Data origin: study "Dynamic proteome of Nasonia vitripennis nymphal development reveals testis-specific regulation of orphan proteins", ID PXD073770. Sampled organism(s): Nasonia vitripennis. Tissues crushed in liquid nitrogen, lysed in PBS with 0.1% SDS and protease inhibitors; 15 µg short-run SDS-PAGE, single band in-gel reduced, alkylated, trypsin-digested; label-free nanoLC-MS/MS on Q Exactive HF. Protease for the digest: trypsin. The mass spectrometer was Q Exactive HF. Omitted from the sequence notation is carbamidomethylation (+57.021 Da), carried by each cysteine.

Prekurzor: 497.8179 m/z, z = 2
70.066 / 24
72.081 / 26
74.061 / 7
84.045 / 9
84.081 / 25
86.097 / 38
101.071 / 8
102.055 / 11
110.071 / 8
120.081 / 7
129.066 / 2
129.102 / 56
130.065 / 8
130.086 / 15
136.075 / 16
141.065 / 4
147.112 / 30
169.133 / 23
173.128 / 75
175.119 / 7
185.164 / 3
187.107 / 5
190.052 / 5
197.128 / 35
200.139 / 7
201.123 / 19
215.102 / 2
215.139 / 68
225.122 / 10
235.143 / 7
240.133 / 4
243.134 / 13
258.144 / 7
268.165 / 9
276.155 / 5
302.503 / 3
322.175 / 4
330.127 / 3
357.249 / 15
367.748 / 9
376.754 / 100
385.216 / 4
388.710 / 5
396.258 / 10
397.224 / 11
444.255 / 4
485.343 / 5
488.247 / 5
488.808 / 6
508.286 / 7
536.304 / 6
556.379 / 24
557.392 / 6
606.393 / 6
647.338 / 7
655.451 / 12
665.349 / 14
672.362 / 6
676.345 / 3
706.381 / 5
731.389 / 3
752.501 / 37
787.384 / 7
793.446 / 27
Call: ELPVAKPIK (0.99)
Mods: none
Calculated monoisotopic mass: 993.6223 Da
Precursor error: -1.0 ppm
Cleavages seen: 6 of 8
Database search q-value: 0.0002
Measured neutral mass: 993.621 Da
Order not shown by the fragments: E1-L2, P7-I8
Matched peaks:
70.066 / 24 <imm(P)>
72.081 / 26 <imm(V)>
74.061 / 7 <unknown>
84.045 / 9 <imm(E-H2O)>
84.081 / 25 <imm(K-NH3)>
86.097 / 38 <imm(L/I)>
101.071 / 8 <unknown>
102.055 / 11 <a1+>
110.071 / 8 <unknown>
120.081 / 7 <unknown>
129.066 / 2 <unknown>
129.102 / 56 <y1-H2O+>
130.065 / 8 <unknown>
130.086 / 15 <y1-NH3+>
136.075 / 16 <unknown>
141.065 / 4 <unknown>
147.112 / 30 <y1+>
169.133 / 23 <PV-CO internal>
173.128 / 75 <unknown>
175.119 / 7 <unknown>
185.164 / 3 <unknown>
187.107 / 5 <unknown>
190.052 / 5 <unknown>
197.128 / 35 <PV internal>
200.139 / 7 <AK internal>
201.123 / 19 <unknown>
215.102 / 2 <unknown>
215.139 / 68 <a2+>
225.122 / 10 <b2-H2O+>
235.143 / 7 <unknown>
240.133 / 4 <unknown>
243.134 / 13 <b2+>
258.144 / 7 <unknown>
268.165 / 9 <PVA internal>
276.155 / 5 <unknown>
302.503 / 3 <unknown>
322.175 / 4 <b3-H2O+>
330.127 / 3 <unknown>
357.249 / 15 <y3+>
367.748 / 9 <unknown>
376.754 / 100 <y7++>
385.216 / 4 <unknown>
388.710 / 5 <unknown>
396.258 / 10 <PVAK internal>
397.224 / 11 <unknown>
444.255 / 4 <unknown>
485.343 / 5 <y4+>
488.247 / 5 <unknown>
488.808 / 6 <parent-H2O++>
508.286 / 7 <unknown>
536.304 / 6 <unknown>
556.379 / 24 <y5+>
557.392 / 6 <unknown>
606.393 / 6 <PVAKPI internal>
647.338 / 7 <unknown>
655.451 / 12 <y6+>
665.349 / 14 <unknown>
672.362 / 6 <unknown>
676.345 / 3 <unknown>
706.381 / 5 <unknown>
731.389 / 3 <unknown>
752.501 / 37 <y7+>
787.384 / 7 <unknown>
793.446 / 27 <unknown>